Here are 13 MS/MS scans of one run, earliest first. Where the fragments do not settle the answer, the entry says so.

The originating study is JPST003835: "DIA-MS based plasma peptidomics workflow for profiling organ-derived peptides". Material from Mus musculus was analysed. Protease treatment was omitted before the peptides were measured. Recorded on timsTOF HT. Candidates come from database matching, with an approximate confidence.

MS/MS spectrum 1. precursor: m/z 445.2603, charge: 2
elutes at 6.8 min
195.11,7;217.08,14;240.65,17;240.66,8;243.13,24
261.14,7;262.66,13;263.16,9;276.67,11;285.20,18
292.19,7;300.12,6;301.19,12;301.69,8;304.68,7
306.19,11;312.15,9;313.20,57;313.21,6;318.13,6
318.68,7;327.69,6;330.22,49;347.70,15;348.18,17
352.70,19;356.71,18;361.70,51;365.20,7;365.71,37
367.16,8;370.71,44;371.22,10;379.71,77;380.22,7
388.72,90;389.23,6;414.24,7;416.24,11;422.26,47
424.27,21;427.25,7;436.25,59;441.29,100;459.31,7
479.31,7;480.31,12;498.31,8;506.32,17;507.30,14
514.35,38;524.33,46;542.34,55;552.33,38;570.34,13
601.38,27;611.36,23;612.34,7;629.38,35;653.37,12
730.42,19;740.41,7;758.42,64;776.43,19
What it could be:
1. RGVKTSEL, 98%
Mods: none
Molecular formula: C37H68N12O13
Labelled peaks: b4 = 441.29, b7^2+ = 379.71, b7 = 758.42, prec-H2O^2+ = 436.25, b3 = 313.20, b5 = 542.34, b5-H2O = 524.33, b7-H2O^2+ = 370.71, a5 = 514.35, b6 = 629.38, a6 = 601.38, y2-H2O = 243.13, b6-H2O = 611.36, b4-NH3 = 424.27, a7 = 730.42, a3 = 285.20, y3 = 348.18, int(SE) = 217.08, b6-H2O^2+ = 306.19, b5-NH3^2+ = 263.16, b6-NH3 = 612.34, y2 = 261.14, b7-H2O = 740.41, int(TSE) = 318.13

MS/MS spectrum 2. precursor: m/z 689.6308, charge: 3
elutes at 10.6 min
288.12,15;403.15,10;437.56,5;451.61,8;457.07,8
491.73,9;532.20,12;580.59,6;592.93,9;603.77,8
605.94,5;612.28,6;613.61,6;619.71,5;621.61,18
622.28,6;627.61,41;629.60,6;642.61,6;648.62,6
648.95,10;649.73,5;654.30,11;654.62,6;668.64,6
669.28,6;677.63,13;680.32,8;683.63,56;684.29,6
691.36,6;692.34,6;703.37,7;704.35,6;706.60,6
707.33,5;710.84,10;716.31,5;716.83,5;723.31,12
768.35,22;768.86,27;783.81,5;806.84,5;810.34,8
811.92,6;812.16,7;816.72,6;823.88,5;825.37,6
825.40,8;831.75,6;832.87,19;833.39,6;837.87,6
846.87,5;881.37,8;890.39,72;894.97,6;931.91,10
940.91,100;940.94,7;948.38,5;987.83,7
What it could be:
1. DATDEDLTSHMKSGESKES, 99%
Mods: none
Molecular formula: C81H131N23O38S
Labelled peaks: y17^2+ = 940.91, y16^2+ = 890.39, prec-H2O^3+ = 683.63, y17^3+ = 627.61, y14^2+ 13C = 768.86, y14^2+ = 768.35, y15^2+ = 832.87, b3 = 288.12, b5 = 532.20, y7 = 723.31, y12^2+ = 654.30, b4 = 403.15, y13^2+ = 710.84, y17-H2O^2+ = 931.91, y9^2+ = 491.73, y11^2+ = 603.77, y16-H2O^2+ = 881.37, y8-H2O = 833.39, y15-H2O^2+ = 823.88, b13^2+ = 716.31, b9 = 948.38

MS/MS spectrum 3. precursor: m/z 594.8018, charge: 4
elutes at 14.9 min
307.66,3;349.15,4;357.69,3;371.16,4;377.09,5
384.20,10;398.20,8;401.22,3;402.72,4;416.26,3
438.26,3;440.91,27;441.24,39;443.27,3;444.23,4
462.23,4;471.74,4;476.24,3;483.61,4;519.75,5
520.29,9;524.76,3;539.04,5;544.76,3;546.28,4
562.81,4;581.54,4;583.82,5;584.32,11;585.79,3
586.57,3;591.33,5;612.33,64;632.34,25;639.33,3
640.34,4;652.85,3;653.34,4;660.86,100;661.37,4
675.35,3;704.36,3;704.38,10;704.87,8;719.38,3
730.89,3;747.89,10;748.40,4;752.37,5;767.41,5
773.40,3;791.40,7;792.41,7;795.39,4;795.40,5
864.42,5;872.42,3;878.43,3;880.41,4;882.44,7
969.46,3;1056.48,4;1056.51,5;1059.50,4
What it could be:
1. STSRSLYSSSPGGAYVTRSSAVR, 90%
Mods: none
Molecular formula: C99H162N32O36
Labelled peaks: y13^2+ = 660.86, y12^2+ = 612.33, y13^3+ 13C = 441.24, y13^3+ = 440.91, b6 = 632.34, y15^2+ = 747.89, y14^2+ = 704.38, int(RSLY) = 520.29, b7^2+ = 398.20, y16^2+ = 791.40, b8 = 882.44, b7 = 795.40, b10 = 1056.51, b8-H2O = 864.42, y11^2+ = 583.82, b10-H2O^2+ = 519.75, a7 = 767.41, int(GGAY) = 349.15, b9 = 969.46, y8^2+ = 438.26, b6-H2O^2+ = 307.66

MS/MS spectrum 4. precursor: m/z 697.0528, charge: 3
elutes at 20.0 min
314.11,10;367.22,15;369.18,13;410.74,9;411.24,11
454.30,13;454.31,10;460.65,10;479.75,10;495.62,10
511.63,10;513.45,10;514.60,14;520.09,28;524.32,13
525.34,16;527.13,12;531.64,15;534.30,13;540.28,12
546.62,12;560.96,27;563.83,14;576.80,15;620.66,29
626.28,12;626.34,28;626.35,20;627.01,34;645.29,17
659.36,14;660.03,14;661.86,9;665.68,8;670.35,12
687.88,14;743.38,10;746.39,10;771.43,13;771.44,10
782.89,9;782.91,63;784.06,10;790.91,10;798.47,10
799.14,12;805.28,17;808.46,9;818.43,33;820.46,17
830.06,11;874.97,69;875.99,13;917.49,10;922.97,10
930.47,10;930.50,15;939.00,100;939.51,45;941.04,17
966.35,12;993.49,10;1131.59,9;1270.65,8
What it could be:
1. LVQLAGTRESVDSAKPRVY, 90%
Mods: none
Molecular formula: C91H153N27O29
Labelled peaks: y17^2+ = 939.00, y16^2+ = 874.97, y14^2+ = 782.91, y15^2+ = 818.43, b12-H2O^2+ = 626.34, y7 = 820.46, b5 = 525.34, y6^2+ = 367.22, y4 = 534.30, b4 = 454.30, b13-NH3^2+ = 670.35, y8-H2O = 917.49, y17-NH3^2+ = 930.47, y7^2+ = 410.74

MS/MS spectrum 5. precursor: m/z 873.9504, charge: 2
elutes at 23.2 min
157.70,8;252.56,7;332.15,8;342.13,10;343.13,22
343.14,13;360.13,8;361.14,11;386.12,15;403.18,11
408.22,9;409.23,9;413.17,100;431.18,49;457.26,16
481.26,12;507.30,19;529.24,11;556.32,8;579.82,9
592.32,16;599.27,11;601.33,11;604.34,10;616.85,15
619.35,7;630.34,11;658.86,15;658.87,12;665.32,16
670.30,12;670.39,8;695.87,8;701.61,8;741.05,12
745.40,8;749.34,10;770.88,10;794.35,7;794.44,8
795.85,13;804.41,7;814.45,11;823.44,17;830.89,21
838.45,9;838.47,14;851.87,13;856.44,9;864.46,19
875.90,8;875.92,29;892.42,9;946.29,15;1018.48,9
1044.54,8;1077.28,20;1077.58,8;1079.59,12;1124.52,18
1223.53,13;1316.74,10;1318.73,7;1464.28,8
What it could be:
1. [Acetyl]-SETAPAAPAAPAPVEKTP, 90%
Mods: acetylation on the N-terminus
Molecular formula: C77H123N19O27
Labelled peaks: b4-H2O = 413.17, b4 = 431.18, y14^2+ = 658.86, y8 = 838.47, b7 = 670.30, b6 = 599.27, y13-H2O^2+ = 601.33, b8-H2O = 749.34, y14 = 1316.74, b3-H2O = 342.13, a3 = 332.15, y11 = 1077.58, b3 = 360.13, y6 = 670.39

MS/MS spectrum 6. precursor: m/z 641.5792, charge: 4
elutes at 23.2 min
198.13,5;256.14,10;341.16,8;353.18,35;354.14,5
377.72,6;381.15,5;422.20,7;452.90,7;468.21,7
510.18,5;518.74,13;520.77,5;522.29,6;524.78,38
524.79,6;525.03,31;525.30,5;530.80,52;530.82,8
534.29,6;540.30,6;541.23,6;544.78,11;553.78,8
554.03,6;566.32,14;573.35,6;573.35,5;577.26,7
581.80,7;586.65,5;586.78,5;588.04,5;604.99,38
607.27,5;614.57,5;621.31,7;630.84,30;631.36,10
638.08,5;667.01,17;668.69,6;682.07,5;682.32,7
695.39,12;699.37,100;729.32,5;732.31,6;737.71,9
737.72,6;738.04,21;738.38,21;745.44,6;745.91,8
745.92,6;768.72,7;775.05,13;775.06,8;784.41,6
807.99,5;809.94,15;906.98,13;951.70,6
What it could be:
1. [Gln->pyro-Glu]-QLQDPWGHETKEAPGPVHLRER, 90%
Mods: cyclisation to pyroglutamate on the N-terminus
Molecular formula: C113H171N35O34
Labelled peaks: y18^3+ = 699.37, y9^2+ = 530.80, y16^3+ = 604.99, b3 = 353.18, y11^2+ = 630.84, y19^3+ 13C = 738.04, y17^3+ = 667.01, y14^2+ = 809.94, y10^2+ = 566.32, y16^2+ = 906.98, y19^3+ = 737.71, int(PWG) = 341.16, b4 = 468.21, y4 = 573.35, y9-NH3^2+ = 522.29, y14^3+ = 540.30

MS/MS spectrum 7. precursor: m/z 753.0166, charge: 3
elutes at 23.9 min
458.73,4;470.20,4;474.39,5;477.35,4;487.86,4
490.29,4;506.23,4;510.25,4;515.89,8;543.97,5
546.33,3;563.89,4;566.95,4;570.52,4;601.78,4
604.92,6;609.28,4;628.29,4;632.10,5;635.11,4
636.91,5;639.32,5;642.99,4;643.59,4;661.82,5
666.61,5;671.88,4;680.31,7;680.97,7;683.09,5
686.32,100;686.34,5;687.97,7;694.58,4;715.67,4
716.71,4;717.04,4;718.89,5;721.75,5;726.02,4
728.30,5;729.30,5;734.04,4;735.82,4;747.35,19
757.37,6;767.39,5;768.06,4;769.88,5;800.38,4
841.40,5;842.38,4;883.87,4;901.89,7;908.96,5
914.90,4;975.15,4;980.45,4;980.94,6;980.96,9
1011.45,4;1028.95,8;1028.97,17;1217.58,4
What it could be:
1. LSPGTSDTKDLMGNIEQNEHA, 90%
Mods: none
Molecular formula: C92H149N27O37S
Labelled peaks: y19^3+ = 686.32, prec-NH3^3+ = 747.35, y19^2+ = 1028.97, b15-NH3^2+ = 757.37, y9^2+ = 506.23, y4 = 470.20, y11^2+ = 628.29, y14^2+ = 800.38, y18^2+ = 980.45, y9 = 1011.45

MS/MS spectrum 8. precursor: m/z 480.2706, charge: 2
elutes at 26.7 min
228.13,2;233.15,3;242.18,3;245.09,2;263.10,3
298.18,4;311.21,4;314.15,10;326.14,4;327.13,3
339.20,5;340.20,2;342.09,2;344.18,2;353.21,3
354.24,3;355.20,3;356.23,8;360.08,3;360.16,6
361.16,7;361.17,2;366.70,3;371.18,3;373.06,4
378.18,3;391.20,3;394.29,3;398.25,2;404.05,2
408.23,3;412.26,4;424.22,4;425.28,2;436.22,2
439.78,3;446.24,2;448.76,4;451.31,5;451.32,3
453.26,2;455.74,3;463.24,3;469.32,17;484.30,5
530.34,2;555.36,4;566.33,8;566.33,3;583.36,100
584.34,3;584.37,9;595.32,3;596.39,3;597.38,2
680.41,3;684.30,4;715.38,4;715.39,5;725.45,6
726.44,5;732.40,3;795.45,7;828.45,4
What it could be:
1. GGLKLNPNF, 75%
2. NLKVQPFN, 25%
Different peptides fit this precursor.
Labelled peaks, assuming the first: b6 = 583.36, b5 = 469.32, b6-NH3 = 566.33, b4 = 356.23, y3-NH3 = 360.16, b5-H2O = 451.31, b4-NH3 = 339.20, a6 = 555.36, y7-NH3 = 828.45, int(NPN) = 326.14, y6-NH3 = 715.38, y2-NH3 = 263.10, y6 = 732.40, y6^2+ = 366.70, b7 = 680.41, int(LK) = 242.18, b3 = 228.13

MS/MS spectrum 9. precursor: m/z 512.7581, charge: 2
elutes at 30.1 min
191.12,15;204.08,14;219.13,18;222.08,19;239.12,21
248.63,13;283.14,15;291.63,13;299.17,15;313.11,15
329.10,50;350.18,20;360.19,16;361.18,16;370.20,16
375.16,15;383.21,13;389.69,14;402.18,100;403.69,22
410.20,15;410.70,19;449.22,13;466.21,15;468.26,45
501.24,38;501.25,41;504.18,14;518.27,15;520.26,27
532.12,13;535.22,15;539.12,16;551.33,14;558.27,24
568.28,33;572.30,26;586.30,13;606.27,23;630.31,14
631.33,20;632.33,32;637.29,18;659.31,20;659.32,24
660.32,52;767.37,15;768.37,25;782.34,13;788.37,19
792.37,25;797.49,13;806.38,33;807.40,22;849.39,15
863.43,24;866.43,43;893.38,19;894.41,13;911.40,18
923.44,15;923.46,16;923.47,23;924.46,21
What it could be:
1. TGVTHYFSL, 90%
Mods: none
Molecular formula: C48H69N11O14
Labelled peaks: y7 = 866.43, b7 = 806.38, b7^2+ = 403.69, b6 = 659.31, b7-H2O = 788.37, y2 = 219.13, y8 = 923.46, y6 = 767.37, b5^2+ = 248.63

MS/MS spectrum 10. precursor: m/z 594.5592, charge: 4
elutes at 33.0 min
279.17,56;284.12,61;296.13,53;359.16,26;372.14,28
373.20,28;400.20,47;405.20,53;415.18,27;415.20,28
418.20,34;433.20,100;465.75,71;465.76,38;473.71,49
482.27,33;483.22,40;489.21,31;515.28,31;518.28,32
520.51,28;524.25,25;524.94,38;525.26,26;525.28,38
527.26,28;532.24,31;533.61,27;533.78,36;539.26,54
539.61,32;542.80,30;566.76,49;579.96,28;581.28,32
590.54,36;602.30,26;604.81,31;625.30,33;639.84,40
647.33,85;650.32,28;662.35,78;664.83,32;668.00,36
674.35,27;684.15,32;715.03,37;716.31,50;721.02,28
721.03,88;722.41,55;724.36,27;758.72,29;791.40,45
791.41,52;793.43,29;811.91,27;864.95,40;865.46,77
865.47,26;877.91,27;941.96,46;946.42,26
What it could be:
1. TLASHHPADFTPAVHASLDKFL, 45%
2. TLASHHPADFTPAVHASLDKFI, 45%
I/L variants: identical fragment masses.
Labelled peaks, assuming the first: y20^3+ = 721.03, b6 = 647.33, y8^2+ = 465.75, int(PAD) = 284.12, y2 = 279.17, y6 = 722.41, b10^2+ = 539.26, int(ASH) = 296.13, y16^2+ = 864.95, b13-H2O^2+ = 664.83, y9^2+ = 515.28, int(PADFT) = 532.24, y21^3+ = 758.72

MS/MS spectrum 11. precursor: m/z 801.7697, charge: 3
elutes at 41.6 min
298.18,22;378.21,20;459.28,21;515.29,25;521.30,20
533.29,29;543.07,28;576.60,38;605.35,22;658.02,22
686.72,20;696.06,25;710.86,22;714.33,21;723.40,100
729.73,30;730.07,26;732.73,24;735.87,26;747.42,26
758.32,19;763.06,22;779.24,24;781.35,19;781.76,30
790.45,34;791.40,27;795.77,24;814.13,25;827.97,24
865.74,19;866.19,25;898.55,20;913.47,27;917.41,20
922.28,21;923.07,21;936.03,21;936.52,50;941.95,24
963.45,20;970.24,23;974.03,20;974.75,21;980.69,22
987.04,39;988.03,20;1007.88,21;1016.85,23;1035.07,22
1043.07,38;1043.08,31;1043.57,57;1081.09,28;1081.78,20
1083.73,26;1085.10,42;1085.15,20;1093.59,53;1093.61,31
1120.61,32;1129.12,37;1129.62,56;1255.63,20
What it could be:
1. LETLKTQVQSVIDKASETLTAQ, 90%
Mods: none
Molecular formula: C103H179N27O38
Labelled peaks: b19^2+ 13C = 1043.57, b21^2+ 13C = 1129.62, b20^2+ = 1093.59, b19^2+ = 1043.07, b21^2+ = 1129.12, b21-NH3^2+ = 1120.61, y5 = 533.29, y20^2+ = 1081.09, b15^2+ = 827.97, prec-H2O^3+ = 795.77, b11-H2O^2+ = 605.35, b9^2+ = 521.30

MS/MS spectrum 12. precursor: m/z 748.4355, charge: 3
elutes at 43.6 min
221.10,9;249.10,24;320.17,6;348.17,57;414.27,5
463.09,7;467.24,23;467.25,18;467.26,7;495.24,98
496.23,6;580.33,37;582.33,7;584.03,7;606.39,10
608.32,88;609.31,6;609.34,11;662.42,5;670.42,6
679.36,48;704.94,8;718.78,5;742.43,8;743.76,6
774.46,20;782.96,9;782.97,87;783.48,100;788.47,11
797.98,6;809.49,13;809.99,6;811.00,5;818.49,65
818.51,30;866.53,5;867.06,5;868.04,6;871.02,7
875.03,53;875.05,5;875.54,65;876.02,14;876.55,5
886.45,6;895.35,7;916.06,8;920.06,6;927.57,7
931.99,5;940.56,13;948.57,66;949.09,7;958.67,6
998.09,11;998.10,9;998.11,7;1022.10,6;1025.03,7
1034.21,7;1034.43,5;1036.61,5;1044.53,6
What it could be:
1. [Gln->pyro-Glu]-QHVFLAPQQALSLLQRVRR, 90%
Mods: cyclisation to pyroglutamate on the N-terminus
Molecular formula: C101H167N33O25
Labelled peaks: y13^2+ 13C = 783.48, b4 = 495.24, b5 = 608.32, y13^2+ = 782.97, y16^2+ = 948.57, y15^2+ 13C = 875.54, y14^2+ = 818.49, b3 = 348.17, y15^2+ = 875.03, b6 = 679.36, a5 = 580.33, b2 = 249.10, a4 = 467.24, y13-NH3^2+ = 774.46, y14-H2O^2+ = 809.49, y10^2+ = 606.39, y17^2+ = 998.10, a2 = 221.10, prec-H2O^3+ = 742.43, b8-H2O = 886.45, y14-NH3^2+ = 809.99, a3 = 320.17, y11^2+ = 670.42, y6^2+ = 414.27, y15-NH3^2+ = 866.53

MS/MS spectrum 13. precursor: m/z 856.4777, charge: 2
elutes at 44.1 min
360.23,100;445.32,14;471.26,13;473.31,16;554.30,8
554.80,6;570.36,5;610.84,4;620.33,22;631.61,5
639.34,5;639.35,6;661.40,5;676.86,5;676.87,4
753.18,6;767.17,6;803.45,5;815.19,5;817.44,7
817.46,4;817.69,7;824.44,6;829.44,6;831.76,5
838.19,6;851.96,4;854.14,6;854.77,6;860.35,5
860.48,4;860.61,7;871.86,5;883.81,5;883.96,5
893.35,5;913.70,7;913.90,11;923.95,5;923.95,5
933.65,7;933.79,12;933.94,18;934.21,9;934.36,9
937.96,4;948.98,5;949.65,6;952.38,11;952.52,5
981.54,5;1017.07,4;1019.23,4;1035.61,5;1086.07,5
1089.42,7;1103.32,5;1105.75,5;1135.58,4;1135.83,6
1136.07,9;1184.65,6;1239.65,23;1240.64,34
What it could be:
1. LVFIPAEFRPAPLQN, 90%
Mods: none
Molecular formula: C82H126N20O20
Labelled peaks: b3 = 360.23, y11 = 1239.65, y11^2+ = 620.33, b4 = 473.31, a4 = 445.32, y4 = 471.26, b5 = 570.36, y6 = 639.34, y12^2+ = 676.87